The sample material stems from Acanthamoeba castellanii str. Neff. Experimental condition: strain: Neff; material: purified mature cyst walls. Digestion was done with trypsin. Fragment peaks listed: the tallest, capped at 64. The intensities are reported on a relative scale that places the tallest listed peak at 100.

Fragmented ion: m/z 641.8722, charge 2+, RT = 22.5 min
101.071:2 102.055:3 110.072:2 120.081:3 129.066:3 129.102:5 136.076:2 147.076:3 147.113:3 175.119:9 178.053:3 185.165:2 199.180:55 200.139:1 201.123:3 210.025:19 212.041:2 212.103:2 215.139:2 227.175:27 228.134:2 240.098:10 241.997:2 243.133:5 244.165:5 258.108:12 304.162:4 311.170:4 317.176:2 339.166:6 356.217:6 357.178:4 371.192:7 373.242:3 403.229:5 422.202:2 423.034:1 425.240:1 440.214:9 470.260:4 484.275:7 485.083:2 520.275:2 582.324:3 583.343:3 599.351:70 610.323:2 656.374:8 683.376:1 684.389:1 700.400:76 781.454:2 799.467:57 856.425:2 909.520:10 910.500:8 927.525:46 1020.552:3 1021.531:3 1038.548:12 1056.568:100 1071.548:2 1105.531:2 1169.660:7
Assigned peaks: 101.07: Imm-Q, 102.06: Imm-E, 175.12: y1, 199.18: a2, 200.14: int QV-28, 201.12: int VT, 215.14: int IE-28, 227.18: b2, 228.13: int QV, 240.10: int EQ-18, 243.13: int IE, 258.11: int EQ, 304.16: y2, 339.17: int EQV-18, 356.22: b3, 357.18: int EQV, 371.19: int IEQ, 403.23: y3, 425.24: int PVVE, 470.26: int IEQV, 484.28: b4, 520.28: y9-17^2, 582.32: y5-17, 583.34: b5, 599.35: y5, 683.38: y6-17, 684.39: b6, 700.40: y6, 799.47: y7, 909.52: y8-18, 910.50: y8-17, 927.53: y8, 1038.55: y9-18, 1056.57: y9, 1169.66: y10
Suggested sequence: IIEQVTPVVER
Confidence: very strong
Molecular formula: C57H99N15O18 | Theoretical neutral mass: 1281.7293 Da | Mass error: +0.5 ppm | Matched intensity: 85% | Bond coverage: 9 of 10 | From protein: Uncharacterized protein (ACA1_182020, L8HA38) | Location: 164-174 | Protein's organism: Acanthamoeba castellanii | Residues the ladder does not order: P7-V8